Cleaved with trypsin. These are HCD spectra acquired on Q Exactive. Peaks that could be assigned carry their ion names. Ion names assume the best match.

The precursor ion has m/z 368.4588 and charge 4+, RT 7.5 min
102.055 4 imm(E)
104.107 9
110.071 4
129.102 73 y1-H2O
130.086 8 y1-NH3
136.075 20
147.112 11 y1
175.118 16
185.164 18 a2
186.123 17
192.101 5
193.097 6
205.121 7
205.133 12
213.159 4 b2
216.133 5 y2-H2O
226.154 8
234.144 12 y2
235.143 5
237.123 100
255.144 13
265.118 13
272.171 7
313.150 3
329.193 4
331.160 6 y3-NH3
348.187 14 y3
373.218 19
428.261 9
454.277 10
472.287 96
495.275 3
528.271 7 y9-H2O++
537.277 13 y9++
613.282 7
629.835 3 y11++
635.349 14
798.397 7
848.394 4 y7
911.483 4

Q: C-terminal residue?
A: Lysine, K.

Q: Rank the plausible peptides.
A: VLGKPKQ[+0.9840]EELNSK, 90%

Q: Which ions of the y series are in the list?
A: y1, y2, y3, y7, y9 and y11.

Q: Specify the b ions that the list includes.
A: b2.

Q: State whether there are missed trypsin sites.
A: Yes: after K6 (1 in all).